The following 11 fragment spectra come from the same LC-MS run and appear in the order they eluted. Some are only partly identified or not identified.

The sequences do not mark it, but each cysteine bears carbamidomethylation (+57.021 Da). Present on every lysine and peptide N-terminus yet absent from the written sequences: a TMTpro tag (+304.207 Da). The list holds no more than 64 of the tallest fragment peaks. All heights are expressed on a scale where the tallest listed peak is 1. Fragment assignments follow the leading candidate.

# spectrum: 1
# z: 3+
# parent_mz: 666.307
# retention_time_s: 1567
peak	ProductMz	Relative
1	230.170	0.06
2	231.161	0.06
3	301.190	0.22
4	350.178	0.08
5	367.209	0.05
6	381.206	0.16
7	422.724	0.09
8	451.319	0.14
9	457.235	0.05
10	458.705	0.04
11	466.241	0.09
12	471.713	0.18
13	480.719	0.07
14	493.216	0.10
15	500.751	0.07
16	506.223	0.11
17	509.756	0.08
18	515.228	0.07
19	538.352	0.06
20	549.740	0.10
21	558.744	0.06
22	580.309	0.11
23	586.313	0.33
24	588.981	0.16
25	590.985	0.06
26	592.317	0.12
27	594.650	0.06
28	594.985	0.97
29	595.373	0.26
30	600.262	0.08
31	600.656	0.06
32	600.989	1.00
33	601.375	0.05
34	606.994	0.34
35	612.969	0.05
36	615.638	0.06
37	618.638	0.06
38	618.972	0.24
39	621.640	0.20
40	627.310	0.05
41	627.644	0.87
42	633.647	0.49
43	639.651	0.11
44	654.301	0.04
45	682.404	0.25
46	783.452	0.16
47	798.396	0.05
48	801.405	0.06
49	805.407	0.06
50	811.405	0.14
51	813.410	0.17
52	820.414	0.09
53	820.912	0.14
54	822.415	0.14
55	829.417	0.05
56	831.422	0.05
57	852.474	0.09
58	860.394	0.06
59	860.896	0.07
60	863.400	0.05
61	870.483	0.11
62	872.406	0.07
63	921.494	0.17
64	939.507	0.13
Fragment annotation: y1 +K = 451.319, y2 +S = 538.352, y3 +G = 595.373, y4 +S = 682.404, y5 +T = 783.452, y6 +S = 870.483, b1++ +R = 231.161, b3++ +AS(+79.97) = 350.178, b5++ +CT = 480.719, y6-H2O = 852.474, y7-H3PO4 = 939.507, b3-H3PO4 = 601.375, b3-H3PO4++ = 301.190, b4-H3PO4++ = 381.206, b5-H2O++ = 471.713, b6-H3PO4++ = 515.228, b7-H3PO4++ = 558.744, parent-H3PO4+++ = 633.647
Top candidate: RAS(+79.97)CTS(+79.97)STSGSK (favoured, 70%) / RAS(+79.97)CT(+79.97)SSTSGSK (outside chance, 25%)
The fragments leave the site open.
Protein: Glycogen [starch] synthase, muscle (GYS1, P13807)

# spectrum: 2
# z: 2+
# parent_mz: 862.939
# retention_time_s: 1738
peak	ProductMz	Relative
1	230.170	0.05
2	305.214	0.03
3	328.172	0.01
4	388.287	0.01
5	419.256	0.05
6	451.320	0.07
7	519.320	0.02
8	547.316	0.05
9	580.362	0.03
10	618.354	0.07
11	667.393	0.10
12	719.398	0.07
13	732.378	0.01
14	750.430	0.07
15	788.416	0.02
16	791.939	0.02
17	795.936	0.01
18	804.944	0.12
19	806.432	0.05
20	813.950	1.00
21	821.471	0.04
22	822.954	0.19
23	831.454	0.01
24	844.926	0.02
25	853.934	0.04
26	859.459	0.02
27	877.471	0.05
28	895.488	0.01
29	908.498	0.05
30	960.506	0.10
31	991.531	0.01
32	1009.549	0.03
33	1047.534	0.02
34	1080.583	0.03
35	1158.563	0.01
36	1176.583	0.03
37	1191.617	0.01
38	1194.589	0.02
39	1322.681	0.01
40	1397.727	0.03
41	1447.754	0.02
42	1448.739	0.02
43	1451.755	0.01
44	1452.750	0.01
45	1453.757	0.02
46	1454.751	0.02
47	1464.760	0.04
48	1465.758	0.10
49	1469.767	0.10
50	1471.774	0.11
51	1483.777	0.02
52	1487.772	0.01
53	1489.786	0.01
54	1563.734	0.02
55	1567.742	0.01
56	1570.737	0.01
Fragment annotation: y1 +K = 451.320, y2 +E = 580.362, y3 +S = 667.393, b1 +N = 419.256, b2 +Q = 547.316, b3 +A = 618.354, b4 +T = 719.398, b5 +S = 806.432, b6 +A = 877.471, y4-H3PO4 = 750.430, y5-H3PO4 = 821.471, y6-H3PO4 = 908.498, y7-H3PO4 = 1009.549, y8-H3PO4 = 1080.583, b5-H2O = 788.416, b6-H2O = 859.459, b7-H3PO4 = 960.506, b8-H3PO4 = 1047.534, b9-H3PO4 = 1176.583, a2 = 519.320, parent-H3PO4++ = 813.950, parent-H2O++ = 853.934, cleaved tag = 305.214
Top candidate: NQATSAT(+79.97)SEK (secure, 98%)
Modified residues: phosphorylation on T7
Formula: C56[13C]14H120N15[15N]4O28P
Bonds covered: 9 of 9
Protein: Centrosomal protein of 170 kDa (CEP170, Q5SW79)

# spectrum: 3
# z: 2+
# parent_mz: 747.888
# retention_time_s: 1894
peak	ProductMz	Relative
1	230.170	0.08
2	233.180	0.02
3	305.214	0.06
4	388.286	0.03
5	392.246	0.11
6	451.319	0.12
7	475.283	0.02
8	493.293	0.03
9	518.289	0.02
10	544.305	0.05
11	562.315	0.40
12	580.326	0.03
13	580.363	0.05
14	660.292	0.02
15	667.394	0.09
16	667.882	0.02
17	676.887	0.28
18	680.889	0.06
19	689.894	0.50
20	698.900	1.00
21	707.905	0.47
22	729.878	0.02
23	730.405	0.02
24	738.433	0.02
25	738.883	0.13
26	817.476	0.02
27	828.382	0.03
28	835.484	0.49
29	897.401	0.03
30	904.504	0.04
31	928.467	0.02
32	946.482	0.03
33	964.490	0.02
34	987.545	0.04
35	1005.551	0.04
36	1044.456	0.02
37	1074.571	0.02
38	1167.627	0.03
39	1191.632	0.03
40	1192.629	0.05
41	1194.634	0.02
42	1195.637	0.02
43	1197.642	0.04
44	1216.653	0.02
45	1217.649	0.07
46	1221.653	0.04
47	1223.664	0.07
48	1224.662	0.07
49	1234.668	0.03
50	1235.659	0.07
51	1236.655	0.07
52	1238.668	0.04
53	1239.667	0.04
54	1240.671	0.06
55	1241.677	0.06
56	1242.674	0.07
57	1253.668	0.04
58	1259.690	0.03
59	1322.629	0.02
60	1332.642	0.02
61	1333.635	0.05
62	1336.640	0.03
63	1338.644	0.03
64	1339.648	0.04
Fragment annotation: y1 +K = 451.319, y2 +E = 580.363, y3 +S = 667.394, y4 +A = 738.433, y5 +P = 835.484, b1 +S = 392.246, b2 +T = 493.293, b3 +S(+79.97) = 660.292, b5 +PA = 828.382, b7 +SE = 1044.456, y5-H2O = 817.476, y6-H3PO4 = 904.504, y7-H3PO4 = 1005.551, b2-H2O = 475.283, b3-H3PO4 = 562.315, b5-H3PO4 = 730.405, b6-H2O = 897.401, b7-H3PO4 = 946.482, parent-H3PO4++ = 698.900, parent-H2O++ = 738.883, cleaved tag = 305.214
Top candidate: STS(+79.97)PASEK (secure, 99%)
Modified residues: phosphorylation on S3
Formula: C48[13C]14H106N11[15N]4O24P
Bonds covered: 7 of 7
Protein: MYND-type zinc finger-containing chromatin reader ZMYND8 (ZMYND8, Q9ULU4)

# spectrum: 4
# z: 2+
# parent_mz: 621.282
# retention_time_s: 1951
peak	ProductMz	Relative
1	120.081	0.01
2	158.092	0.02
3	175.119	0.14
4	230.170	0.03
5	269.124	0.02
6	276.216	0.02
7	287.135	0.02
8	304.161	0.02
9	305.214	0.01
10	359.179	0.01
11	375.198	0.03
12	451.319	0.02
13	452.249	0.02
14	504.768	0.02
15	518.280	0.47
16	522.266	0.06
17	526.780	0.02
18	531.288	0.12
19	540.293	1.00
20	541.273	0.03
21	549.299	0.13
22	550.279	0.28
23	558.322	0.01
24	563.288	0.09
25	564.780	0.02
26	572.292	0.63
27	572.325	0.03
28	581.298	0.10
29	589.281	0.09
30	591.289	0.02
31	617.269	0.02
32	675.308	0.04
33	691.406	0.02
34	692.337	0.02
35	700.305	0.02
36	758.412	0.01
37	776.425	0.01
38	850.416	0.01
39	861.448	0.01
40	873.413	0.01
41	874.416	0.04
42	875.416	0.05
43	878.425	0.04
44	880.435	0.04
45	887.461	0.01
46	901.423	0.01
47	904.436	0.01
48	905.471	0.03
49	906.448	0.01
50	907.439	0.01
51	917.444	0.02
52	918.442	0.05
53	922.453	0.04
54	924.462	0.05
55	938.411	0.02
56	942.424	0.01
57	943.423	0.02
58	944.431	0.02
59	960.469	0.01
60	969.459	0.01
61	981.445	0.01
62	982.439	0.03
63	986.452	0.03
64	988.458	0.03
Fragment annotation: y1 +R = 175.119, y2 +E = 304.161, y3 +A = 375.198, y4 +F = 522.266, b1 +M(+15.99) = 452.249, y1-NH3 = 158.092, y2-NH3 = 287.135, y5-H3PO4 = 591.289, y6-H3PO4 = 692.337, b6-H3PO4 = 969.459, parent-H3PO4++ = 572.292, parent-CH4SO++ = 589.281, immonium F = 120.081, cleaved tag = 305.214
Top candidate: M(+15.99)TS(+79.97)FAER (probable, 85%) / M(+15.99)T(+79.97)SFAER (outside chance, 15%)
The fragments leave the site open.
Modified residues: oxidation on M1 and phosphorylation on S3
Formula: C43[13C]7H82N11[15N]2O19PS
Bonds covered: 5 of 6
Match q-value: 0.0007

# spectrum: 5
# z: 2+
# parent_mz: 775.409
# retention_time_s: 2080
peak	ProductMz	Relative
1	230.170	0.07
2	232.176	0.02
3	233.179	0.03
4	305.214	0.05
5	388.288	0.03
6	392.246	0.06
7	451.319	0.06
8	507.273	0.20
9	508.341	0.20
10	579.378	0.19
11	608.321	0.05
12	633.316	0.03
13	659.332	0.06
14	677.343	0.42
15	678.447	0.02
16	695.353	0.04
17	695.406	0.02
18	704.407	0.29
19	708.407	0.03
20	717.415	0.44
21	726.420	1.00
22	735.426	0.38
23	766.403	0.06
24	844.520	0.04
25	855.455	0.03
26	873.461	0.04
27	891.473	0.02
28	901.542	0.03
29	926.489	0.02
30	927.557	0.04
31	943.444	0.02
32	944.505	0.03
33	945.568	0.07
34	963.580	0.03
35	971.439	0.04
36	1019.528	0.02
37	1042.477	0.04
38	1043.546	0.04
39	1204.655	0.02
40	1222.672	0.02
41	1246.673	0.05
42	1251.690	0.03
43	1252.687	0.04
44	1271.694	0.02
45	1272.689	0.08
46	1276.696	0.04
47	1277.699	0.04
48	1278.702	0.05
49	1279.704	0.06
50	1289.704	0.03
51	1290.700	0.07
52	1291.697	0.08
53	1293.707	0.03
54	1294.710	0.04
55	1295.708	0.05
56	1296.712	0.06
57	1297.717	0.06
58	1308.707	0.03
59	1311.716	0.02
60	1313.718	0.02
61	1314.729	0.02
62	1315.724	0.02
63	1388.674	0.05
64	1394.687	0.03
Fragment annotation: y1 +K = 451.319, y2 +G = 508.341, y3 +A = 579.378, y4 +V = 678.447, y7 +TS(+79.97)P = 1043.546, b1 +S = 392.246, b2 +D = 507.273, b3 +T = 608.321, b6 +S(+79.97)PV = 971.439, b7 +A = 1042.477, y6-H3PO4 = 844.520, y7-H3PO4 = 945.568, b4-H3PO4 = 677.343, b6-H3PO4 = 873.461, b7-H3PO4 = 944.505, a6 = 943.444, parent-H3PO4++ = 726.420, parent-H2O++ = 766.403, cleaved tag = 305.214
Top candidate: SDTS(+79.97)PVAGK (secure, 99%)
Modified residues: phosphorylation on S4
Formula: C51[13C]14H111N12[15N]4O24P
Bonds covered: 7 of 8
Protein: Synaptotagmin-like protein 5 (SYTL5, Q8TDW5)

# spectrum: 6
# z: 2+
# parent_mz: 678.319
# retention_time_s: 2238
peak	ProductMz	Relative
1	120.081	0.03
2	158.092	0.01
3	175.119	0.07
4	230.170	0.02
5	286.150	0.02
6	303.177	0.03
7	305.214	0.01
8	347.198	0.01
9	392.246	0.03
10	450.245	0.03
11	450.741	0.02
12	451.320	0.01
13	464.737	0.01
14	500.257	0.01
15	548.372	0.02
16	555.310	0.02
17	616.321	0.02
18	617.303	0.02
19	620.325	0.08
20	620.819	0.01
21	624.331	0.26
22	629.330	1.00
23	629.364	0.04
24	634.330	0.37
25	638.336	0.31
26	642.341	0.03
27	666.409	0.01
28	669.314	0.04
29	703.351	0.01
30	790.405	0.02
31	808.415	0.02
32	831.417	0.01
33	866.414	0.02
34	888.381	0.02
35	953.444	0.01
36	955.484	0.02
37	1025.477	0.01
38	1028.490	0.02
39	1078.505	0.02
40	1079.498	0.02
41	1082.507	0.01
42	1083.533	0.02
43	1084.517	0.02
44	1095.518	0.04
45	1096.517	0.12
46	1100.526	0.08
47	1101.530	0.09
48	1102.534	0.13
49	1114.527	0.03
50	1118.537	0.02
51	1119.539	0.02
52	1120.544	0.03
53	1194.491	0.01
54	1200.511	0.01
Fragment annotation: y1 +R = 175.119, y2 +Q = 303.177, y3 +F = 450.245, y5 +PS = 634.330, b1 +S = 392.246, b2 +Y = 555.310, y1-NH3 = 158.092, y2-NH3 = 286.150, y5-H2O = 616.321, y5-NH3 = 617.303, y6-H3PO4 = 703.351, y7-H3PO4 = 866.414, b3-H3PO4 = 624.331, b5-H3PO4 = 808.415, b5-H2O = 888.381, b6-H3PO4 = 955.484, b7-H3PO4 = 1083.533, parent-H3PO4++ = 629.330, parent-H2O++ = 669.314, immonium F = 120.081, cleaved tag = 305.214
Top candidate: SYS(+79.97)PSFQR (secure, 99%)
Modified residues: phosphorylation on S3
Formula: C51[13C]7H88N13[15N]2O20P
Bonds covered: 6 of 7
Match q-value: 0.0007
Protein: Rho GTPase-activating protein 23 (ARHGAP23, Q9P227)

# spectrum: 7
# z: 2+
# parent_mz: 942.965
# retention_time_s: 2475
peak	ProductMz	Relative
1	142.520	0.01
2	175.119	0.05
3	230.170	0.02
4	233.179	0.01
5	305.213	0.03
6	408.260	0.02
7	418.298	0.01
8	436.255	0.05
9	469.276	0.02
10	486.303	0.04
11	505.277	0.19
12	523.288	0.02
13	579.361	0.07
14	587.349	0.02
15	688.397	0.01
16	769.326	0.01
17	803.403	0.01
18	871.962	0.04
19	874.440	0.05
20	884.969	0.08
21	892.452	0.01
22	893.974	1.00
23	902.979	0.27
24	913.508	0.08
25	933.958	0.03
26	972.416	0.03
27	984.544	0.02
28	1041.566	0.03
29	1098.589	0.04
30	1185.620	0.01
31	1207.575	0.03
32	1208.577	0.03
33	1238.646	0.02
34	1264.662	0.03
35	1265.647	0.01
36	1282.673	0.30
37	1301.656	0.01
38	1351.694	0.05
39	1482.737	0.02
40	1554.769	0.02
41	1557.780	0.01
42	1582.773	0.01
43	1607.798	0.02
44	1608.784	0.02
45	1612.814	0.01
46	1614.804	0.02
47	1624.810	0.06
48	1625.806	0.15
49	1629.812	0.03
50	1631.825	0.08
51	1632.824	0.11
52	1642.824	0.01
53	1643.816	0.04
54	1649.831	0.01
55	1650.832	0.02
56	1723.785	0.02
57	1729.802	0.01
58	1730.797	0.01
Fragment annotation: y1 +R = 175.119, y4 +PTL = 486.303, y5 +T = 587.349, y6 +T = 688.397, y8 +PQ = 913.508, y9 +A = 984.544, y10 +G = 1041.566, y11 +G = 1098.589, y12 +S = 1185.620, y13 +P = 1282.673, b1 +M = 436.255, b7 = 972.416, y4-NH3 = 469.276, y13-H2O = 1264.662, y13-NH3 = 1265.647, y14-H3PO4 = 1351.694, b2-H3PO4 = 505.277, b4-H2O = 769.326, b6-H3PO4 = 803.403, b7-H3PO4 = 874.440, b11-H3PO4 = 1301.656, a1 = 408.260, parent-H3PO4++ = 893.974, parent-H2O++ = 933.958, cleaved tag = 305.213
Top candidate: MS(+79.97)PSGGAPQTTPTLR (secure, 99%)
Modified residues: phosphorylation on S2
Formula: C70[13C]7H131N20[15N]2O28PS
Bonds covered: 11 of 14
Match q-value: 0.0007
Protein: Uncharacterized protein KIAA1671 (KIAA1671, Q9BY89)

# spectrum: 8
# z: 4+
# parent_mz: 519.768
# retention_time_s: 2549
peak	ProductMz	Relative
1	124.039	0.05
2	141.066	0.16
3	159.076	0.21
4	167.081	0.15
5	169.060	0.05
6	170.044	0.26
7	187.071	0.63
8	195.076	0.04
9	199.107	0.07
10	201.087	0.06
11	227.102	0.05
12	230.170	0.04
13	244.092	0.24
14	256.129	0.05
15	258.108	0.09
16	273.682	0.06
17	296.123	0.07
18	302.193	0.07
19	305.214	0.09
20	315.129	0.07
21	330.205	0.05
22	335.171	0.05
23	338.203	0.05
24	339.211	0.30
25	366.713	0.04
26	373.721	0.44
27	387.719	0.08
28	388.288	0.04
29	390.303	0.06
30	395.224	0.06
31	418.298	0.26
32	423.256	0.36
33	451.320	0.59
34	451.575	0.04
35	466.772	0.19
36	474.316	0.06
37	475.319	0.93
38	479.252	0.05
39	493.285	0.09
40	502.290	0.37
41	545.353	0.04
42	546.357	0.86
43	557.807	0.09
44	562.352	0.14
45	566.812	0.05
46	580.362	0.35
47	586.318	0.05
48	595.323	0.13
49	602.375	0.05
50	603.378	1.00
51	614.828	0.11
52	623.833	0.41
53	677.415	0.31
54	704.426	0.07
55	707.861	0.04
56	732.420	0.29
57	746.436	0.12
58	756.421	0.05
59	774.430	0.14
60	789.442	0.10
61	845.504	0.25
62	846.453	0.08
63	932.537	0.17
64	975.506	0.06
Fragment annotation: y1 +K = 451.320, y2 +E = 580.362, y3 +P = 677.415, y3++ = 339.211, b1 +L = 418.298, b2 +G = 475.319, b3 +A = 546.357, b4 +G = 603.378, b5 +E = 732.420, b6 +G = 789.442, b8 +GE = 975.506, y2-H2O = 562.352, y3-H2O++ = 330.205, y4-H3PO4 = 746.436, y4-H3PO4++ = 373.721, y5-H3PO4 = 845.504, y5-H3PO4++ = 423.256, y6-H3PO4 = 932.537, y6-H3PO4++ = 466.772, y7-H3PO4++ = 502.290, y8-H3PO4++ = 566.812, y9-H3PO4++ = 595.323, y10-H3PO4++ = 623.833, a1 = 390.303, a5 = 704.426, int(AS-H2O) = 141.066, int(AS) = 159.076, int(GE-H2O) = 169.060, int(GE) = 187.071, int(PE-CO) = 199.107, int(EA) = 201.087, int(PE) = 227.102, int(GEG) = 244.092, int(AGE) = 258.108, int(GAGE) = 315.129, cleaved tag = 305.214
Top candidate: LGAGEGGEASVS(+79.97)PEK (secure, 99%)
Modified residues: phosphorylation on S12
Formula: C73[13C]14H145N18[15N]4O33P
Bonds covered: 10 of 14
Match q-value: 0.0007
Protein: Treacle protein (TCOF1, Q13428)

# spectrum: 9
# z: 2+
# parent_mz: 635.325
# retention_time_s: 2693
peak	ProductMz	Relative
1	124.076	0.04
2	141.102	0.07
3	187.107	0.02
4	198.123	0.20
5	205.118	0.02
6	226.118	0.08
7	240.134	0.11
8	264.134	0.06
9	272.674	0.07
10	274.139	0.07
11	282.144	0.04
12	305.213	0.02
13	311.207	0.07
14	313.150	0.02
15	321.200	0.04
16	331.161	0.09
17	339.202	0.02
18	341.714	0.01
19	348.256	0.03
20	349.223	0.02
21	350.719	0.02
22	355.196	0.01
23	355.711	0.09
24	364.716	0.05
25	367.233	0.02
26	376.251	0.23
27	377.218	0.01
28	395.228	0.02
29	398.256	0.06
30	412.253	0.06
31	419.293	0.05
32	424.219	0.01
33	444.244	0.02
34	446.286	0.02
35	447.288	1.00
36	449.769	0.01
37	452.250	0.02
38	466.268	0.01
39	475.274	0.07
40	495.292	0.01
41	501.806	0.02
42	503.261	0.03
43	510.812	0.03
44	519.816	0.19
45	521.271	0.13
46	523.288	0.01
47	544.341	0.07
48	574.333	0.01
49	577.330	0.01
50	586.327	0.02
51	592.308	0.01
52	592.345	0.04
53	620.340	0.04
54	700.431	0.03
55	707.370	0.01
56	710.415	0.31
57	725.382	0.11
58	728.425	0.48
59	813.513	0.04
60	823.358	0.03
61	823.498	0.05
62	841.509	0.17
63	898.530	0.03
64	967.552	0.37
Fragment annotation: y2 +VS = 205.118, y8 = 823.358, b1 +A = 376.251, b2 +A = 447.288, b3 +P = 544.341, b5 +PS = 728.425, b6 +L = 841.509, b7 +G = 898.530, y2-H2O = 187.107, y3-H3PO4 = 274.139, y4-H3PO4 = 331.161, y5-H3PO4 = 444.244, y8-H3PO4 = 725.382, b5-H2O = 710.415, b6-H2O = 823.498, b8-H3PO4 = 967.552, a1 = 348.256, a2 = 419.293, a5 = 700.431, a6 = 813.513, int(PPS-H2O) = 264.134, int(PPS) = 282.144, int(PSLG) = 355.196, int(PPSL) = 395.228, int(PPSLG) = 452.250, cleaved tag = 305.213
Top candidate: AAPPSLGS(+79.97)VS (secure, 98%)
Modified residues: phosphorylation on S8
Formula: C46[13C]7H90N11[15N]2O20P
Bonds covered: 7 of 9
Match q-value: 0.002

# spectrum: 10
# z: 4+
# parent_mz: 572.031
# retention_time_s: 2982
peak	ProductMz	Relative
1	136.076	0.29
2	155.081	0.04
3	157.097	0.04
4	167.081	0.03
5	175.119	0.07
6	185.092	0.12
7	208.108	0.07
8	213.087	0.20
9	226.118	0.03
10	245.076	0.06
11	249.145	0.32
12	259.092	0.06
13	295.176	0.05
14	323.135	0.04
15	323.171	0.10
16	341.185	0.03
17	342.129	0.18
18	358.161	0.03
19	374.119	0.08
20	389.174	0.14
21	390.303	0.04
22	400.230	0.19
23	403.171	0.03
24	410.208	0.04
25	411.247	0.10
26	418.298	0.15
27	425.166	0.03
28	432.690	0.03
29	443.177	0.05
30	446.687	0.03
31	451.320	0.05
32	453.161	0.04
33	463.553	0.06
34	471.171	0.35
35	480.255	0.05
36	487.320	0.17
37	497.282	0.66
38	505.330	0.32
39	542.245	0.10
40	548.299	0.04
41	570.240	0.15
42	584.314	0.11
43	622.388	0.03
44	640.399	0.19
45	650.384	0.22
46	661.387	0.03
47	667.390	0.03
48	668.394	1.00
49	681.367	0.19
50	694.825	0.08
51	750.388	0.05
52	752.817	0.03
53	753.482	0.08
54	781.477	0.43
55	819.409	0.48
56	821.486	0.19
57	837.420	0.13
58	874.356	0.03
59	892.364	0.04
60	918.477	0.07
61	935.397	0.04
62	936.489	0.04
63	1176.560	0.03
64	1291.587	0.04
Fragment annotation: y1 +R = 175.119, y3 +PQ = 400.230, y4 +P = 497.282, y4++ = 249.145, y5 +S = 584.314, y6 +P = 681.367, y6++ = 341.185, y8 +SS(+79.97) = 935.397, y13++ = 752.817, b1 +I = 418.298, b2 +S = 505.330, b3 +Y = 668.394, b4 +I = 781.477, y4-NH3 = 480.255, y7-H3PO4 = 750.388, y8-H3PO4 = 837.420, y9-H3PO4 = 936.489, b2-H2O = 487.320, b3-H2O = 650.384, a1 = 390.303, a3 = 640.399, a4 = 753.482, int(PS-CO) = 157.097, int(PS-H2O) = 167.081, int(PS) = 185.092, int(PD) = 213.087, int(PQ) = 226.118, int(DE) = 245.076, int(EE) = 259.092, int(PPQ) = 323.171, int(PDE) = 342.129, int(EEV) = 358.161, int(DEE) = 374.119, int(PDEE) = 471.171, int(PDEEV) = 570.240, immonium Y = 136.076
Top candidate: ISYIPDEEVSS(+79.97)PSPPQR (probable, 95%)
Modified residues: phosphorylation on S11
Formula: C91[13C]7H155N22[15N]2O36P
Bonds covered: 10 of 16
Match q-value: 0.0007
Protein: Insulin-like growth factor 2 mRNA-binding protein 2 (IGF2BP2, Q9Y6M1)

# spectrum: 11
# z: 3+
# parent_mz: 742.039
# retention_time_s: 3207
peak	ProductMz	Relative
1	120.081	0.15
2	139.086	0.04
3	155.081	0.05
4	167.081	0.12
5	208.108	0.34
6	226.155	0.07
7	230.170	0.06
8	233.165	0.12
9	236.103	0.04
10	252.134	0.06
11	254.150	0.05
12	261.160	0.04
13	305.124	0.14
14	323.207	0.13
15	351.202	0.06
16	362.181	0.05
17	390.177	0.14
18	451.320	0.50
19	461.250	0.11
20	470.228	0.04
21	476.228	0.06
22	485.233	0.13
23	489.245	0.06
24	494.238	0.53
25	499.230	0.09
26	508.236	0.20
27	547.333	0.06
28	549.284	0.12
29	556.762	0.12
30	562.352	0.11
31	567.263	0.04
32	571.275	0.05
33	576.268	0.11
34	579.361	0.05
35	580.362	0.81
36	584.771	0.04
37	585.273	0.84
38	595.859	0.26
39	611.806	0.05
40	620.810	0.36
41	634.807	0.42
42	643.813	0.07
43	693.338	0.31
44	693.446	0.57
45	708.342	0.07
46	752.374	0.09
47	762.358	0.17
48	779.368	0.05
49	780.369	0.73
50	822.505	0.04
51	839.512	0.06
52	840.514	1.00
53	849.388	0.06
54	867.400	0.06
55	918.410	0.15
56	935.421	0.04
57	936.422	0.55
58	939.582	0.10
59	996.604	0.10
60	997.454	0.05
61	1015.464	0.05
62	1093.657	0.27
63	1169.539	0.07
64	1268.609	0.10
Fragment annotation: y1 +K = 451.320, y2 +E = 580.362, y3 +L = 693.446, y4 +F = 840.514, y5 +V = 939.582, y6 +G = 996.604, y7 +P = 1093.657, y7++ = 547.333, y8++ +P = 595.859, b2 +ED = 549.284, b4 +SG = 693.338, b5 +S = 780.369, b6 +S = 867.400, y2-H2O = 562.352, y4-H2O = 822.505, b5-H2O = 762.358, b6-H2O = 849.388, b7-H3PO4 = 936.422, a5 = 752.374, int(PG) = 155.081, int(FL-CO) = 233.165, int(PPG) = 252.134, int(PGV) = 254.150, int(FL) = 261.160, int(PPGV) = 351.202, immonium F = 120.081
Top candidate: EDSGSSS(+79.97)PPGVFLEK (secure, 98%)
Modified residues: phosphorylation on S7
Formula: C82[13C]14H153N18[15N]4O35P
Bonds covered: 12 of 14
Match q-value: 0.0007
Protein: Rho GTPase-activating protein 39 (ARHGAP39, Q9C0H5)

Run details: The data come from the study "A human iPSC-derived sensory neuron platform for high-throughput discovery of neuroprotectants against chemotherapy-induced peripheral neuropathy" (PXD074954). The analysed material came from Homo sapiens. Conditions of this sample: run type: fraction series; extract: Fe-NTA phosphopeptide enrichment; fraction: 14. Digestion was done with trypsin. Which instrument and fragmentation? Orbitrap Ascend and HCD.